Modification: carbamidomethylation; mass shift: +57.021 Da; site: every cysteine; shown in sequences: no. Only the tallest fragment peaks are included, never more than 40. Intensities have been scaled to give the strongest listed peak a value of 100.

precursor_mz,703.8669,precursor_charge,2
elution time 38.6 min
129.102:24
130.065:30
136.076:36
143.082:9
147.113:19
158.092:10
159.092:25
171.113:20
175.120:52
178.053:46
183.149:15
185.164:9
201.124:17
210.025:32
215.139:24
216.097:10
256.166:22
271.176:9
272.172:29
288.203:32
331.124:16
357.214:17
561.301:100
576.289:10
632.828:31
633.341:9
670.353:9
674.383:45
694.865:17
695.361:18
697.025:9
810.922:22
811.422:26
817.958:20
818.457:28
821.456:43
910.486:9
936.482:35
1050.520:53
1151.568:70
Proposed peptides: {"AAITNDFIGSELR": 0.99}
Modifications: none; Elemental formula: C61H99N17O21; Theoretical neutral mass: 1405.7201 Da; Share of listed intensity explained: 61%; Bonds covered: 9 of 12; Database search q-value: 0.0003; From protein: Mitochondrial-processing peptidase subunit beta (mppB, Q4W6B5); Protein positions: 253-265; Protein's organism: Dictyostelium discoideum; Order taken from the database: G9-E11
Peak labels:
mz,ion
143.08,b2
158.09,y1-NH3
171.11,internal IG
175.12,y1
215.14,internal IT
216.10,internal TN
256.17,b3
271.18,y2-NH3
288.20,y2
331.12,internal TND
357.21,b4
561.30,y5
576.29,y10²⁺
632.83,y11²⁺
674.38,y6
694.87,prec-H2O²⁺
695.36,prec-NH3²⁺
821.46,y7
936.48,y8
1050.52,y9
1151.57,y10

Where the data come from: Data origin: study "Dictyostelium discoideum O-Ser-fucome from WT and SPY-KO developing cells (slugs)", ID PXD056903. Species: Dictyostelium discoideum. Proteins were subjected to digestion with trypsin. Acquisition details: instrument Q Exactive Plus, fragmentation HCD.